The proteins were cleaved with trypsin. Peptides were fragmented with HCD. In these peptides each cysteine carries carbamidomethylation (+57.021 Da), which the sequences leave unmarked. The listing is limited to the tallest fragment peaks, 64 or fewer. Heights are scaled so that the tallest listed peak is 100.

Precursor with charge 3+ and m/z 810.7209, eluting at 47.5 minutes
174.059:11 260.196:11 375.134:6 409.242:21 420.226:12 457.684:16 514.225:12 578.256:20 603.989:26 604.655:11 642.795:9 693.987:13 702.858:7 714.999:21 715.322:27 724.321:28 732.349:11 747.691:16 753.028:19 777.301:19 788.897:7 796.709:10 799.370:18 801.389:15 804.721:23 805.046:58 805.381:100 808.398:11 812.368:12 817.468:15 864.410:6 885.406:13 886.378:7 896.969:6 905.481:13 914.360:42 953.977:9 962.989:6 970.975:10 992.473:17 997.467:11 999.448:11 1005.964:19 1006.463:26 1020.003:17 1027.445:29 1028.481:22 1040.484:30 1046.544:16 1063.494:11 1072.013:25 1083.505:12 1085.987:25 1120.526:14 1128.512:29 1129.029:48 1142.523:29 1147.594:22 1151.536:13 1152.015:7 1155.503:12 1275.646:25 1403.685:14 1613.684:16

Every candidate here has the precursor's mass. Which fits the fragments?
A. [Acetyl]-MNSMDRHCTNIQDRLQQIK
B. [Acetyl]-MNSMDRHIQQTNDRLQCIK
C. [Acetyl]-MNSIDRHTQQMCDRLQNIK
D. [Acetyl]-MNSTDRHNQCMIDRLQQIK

[Acetyl]-MNSMDRHIQQTNDRLQCIK, option B. A count of matched b and y ions gives 12 for A, 25 for B, 9 for C and 7 for D.

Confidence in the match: very high
Peak assignments:
b1+ 174.059
y2+ 260.196
b3+ 375.134
y6++ 409.242
y3+ 420.226
b7++ 457.684
b8++ 514.225
b9++ 578.256
b6+ 777.301
prec-H2O+++ 804.721
prec-NH3+++ 805.046
prec-NH3+++ isotope 805.381
y6+ 817.468
b14++ 885.406
y14-NH3++ 896.969
y14++ 905.481
b7+ 914.360
y15-H2O++ 953.977
y15++ 962.989
b16-NH3++ 997.467
a8+ 999.448
b16++ 1005.964
b16++ isotope 1006.463
y16-NH3++ 1020.003
b8+ 1027.445
y8+ 1046.544
y17++ 1072.013
b17++ 1085.987
y18-NH3++ 1120.526
b18++ 1142.523
y9+ 1147.594
b9+ 1155.503
y10+ 1275.646
y11+ 1403.685
b13+ 1613.684